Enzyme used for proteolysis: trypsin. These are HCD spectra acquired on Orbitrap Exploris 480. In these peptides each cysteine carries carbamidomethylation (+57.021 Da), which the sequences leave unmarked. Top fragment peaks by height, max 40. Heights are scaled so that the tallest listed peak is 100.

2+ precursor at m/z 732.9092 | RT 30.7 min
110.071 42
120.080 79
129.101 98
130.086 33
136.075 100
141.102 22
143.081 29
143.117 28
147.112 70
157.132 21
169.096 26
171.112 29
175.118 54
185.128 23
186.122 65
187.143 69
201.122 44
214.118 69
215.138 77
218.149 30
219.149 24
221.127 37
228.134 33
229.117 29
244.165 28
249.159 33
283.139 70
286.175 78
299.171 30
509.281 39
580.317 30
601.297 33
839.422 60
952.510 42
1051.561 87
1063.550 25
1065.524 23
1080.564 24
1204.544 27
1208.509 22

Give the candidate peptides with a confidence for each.
TLAVQIGTTGAAYAK (prob. 0.99)

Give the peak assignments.
129.101: y1-H2O
130.086: y1-NH3
136.075: imm Y
147.112: y1
187.143: a2
201.122: y2-NH3
215.138: b2
218.149: y2
286.175: b3
299.171: int. AVQ
839.422: y9
952.510: y10
1080.564: y11

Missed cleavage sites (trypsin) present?
Missed sites: 0.

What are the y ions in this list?
y1, y2, y9, y10 and y11.

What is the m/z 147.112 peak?
At m/z 147.112 the ion is y1, which denotes the last residue (K), charge 1+.